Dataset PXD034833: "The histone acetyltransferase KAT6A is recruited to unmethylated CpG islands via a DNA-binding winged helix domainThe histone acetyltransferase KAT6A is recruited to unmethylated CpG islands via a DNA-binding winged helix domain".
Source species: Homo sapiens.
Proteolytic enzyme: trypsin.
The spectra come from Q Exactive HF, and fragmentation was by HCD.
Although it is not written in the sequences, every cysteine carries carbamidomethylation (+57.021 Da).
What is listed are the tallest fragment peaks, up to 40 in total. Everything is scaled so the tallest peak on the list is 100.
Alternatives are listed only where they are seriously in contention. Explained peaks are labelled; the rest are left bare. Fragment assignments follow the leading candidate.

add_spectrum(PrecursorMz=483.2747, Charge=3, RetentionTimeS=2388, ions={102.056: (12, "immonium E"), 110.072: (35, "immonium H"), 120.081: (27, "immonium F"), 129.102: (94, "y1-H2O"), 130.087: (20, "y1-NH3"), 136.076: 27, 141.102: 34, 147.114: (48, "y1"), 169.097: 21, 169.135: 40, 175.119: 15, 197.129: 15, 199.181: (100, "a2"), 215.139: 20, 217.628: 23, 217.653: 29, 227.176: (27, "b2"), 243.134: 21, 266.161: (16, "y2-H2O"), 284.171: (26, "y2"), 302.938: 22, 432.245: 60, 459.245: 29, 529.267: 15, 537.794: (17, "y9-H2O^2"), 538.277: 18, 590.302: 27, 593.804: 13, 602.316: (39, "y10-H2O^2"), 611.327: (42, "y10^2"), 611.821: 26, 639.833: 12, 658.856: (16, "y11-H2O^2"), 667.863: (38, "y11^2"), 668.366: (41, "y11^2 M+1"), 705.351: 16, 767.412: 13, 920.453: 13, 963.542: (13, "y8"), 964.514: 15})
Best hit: ILEEGPFHKIHK
Est. probability: 0.90
Formula: C68H106N18O17
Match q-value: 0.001
From protein: Schlafen family member 11 (SLFN11, Q7Z7L1)
Location: 160-171
Species: Homo sapiens
Observed mass: 1446.802 Da
Residues whose order the peaks leave open: G5-I10